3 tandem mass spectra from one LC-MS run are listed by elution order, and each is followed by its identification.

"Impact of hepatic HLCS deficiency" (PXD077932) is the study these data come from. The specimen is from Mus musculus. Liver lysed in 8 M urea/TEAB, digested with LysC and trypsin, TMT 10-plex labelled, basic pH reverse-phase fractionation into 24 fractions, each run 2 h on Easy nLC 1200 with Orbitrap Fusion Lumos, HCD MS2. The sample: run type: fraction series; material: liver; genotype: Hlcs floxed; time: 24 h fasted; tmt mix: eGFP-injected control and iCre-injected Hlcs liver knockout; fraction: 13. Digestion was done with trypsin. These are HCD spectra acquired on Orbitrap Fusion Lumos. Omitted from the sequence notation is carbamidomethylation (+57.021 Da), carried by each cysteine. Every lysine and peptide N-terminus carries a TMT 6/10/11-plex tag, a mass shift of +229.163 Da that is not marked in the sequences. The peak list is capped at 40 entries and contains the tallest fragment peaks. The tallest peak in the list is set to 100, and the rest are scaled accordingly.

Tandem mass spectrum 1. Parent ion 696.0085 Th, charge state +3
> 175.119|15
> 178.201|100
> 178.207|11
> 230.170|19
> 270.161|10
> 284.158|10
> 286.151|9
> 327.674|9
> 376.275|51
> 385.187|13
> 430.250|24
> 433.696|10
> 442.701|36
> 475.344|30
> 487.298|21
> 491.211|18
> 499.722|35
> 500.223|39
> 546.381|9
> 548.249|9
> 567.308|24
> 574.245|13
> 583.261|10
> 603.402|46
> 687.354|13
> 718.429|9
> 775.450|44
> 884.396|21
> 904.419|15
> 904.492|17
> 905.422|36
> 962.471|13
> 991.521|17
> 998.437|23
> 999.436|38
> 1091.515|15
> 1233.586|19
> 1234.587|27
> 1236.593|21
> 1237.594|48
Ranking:
1. EAHSDDNPSEGDGAVK - 99%
Matched intensity: 54%
Bonds covered: 14 of 15
Taxon: Mus musculus
Precursor neutral mass: 2085.004 Da
Peaks accounted for:
230.170  intact tag
284.158  b3++
327.674  b4++
376.275  y1
385.187  b5++
430.250  b2
433.696  b6-H2O++
442.701  b6++
475.344  y2
491.211  b7-NH3++
499.722  b7++
500.223  b7++ M+1
546.381  y3
548.249  b8++
567.308  b3
603.402  y4
718.429  y5
775.450  y6
884.396  b6
904.492  y7
991.521  y8
998.437  b7

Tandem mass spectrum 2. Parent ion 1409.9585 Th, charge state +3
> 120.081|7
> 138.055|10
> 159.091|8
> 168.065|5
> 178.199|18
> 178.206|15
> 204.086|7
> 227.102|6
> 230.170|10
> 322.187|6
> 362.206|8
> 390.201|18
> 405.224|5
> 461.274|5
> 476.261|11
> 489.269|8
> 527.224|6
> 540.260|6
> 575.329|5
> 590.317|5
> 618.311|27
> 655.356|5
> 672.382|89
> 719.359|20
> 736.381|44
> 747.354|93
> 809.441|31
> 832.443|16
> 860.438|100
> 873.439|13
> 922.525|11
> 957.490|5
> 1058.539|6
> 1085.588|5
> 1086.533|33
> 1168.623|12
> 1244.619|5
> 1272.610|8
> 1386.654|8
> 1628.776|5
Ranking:
1. CVEELPEWNFDGSSTFQSEGSNSDM[Oxidation]YLHPVAM[Oxidation]FR - 90%
Matched intensity: 89%
Bonds covered: 13 of 33
Taxon: Mus musculus
Precursor neutral mass: 4226.854 Da
Peaks accounted for:
120.081  immonium F
159.091  immonium W
227.102  int(PE)
230.170  intact tag
322.187  y2
362.206  a1
390.201  b1
405.224  y3-CH4SO
461.274  a2
476.261  y4-CH4SO
489.269  b2
527.224  int(PEWN)
540.260  y4
575.329  y5-CH4SO
590.317  a3
618.311  b3
672.382  y6-CH4SO
719.359  y6-NH3
736.381  y6
747.354  b4
809.441  y7-CH4SO
832.443  a5
860.438  b5
873.439  y7
922.525  y8-CH4SO
957.490  b6
1058.539  a7
1085.588  y9-CH4SO
1086.533  b7
1244.619  a8
1272.610  b8
1386.654  b9

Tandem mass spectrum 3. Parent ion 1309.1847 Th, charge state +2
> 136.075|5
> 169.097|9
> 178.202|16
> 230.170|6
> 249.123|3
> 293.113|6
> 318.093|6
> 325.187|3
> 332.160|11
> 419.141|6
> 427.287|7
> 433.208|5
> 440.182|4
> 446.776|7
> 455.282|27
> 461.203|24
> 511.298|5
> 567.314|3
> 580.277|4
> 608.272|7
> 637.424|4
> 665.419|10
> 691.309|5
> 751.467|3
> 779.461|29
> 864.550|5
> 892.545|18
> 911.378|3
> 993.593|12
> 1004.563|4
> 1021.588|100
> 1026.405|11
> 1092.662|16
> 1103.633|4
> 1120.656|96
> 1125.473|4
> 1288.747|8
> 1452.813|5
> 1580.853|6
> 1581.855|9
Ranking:
1. GPAPLNLEVPAYEFTSDDVVVVG - 90%
Matched intensity: 88%
Bonds covered: 8 of 22
Taxon: Mus musculus
Precursor neutral mass: 2616.355 Da
Peaks accounted for:
136.075  immonium Y
169.097  int(PA)
230.170  intact tag
249.123  int(FT)
293.113  int(YE)
318.093  int(SDD)
325.187  int(PLN)
332.160  int(PAY)
419.141  int(TSDD)
427.287  a3
440.182  int(YEF)
455.282  b3
461.203  int(PAYE)
567.314  int(PLNLE)
608.272  int(PAYEF)
637.424  a5
665.419  b5
751.467  a6
779.461  b6
864.550  a7
892.545  b7
993.593  a8
1004.563  b8-NH3
1021.588  b8
1092.662  a9
1103.633  b9-NH3
1120.656  b9
1288.747  b11
1580.853  b13
1581.855  b13 M+1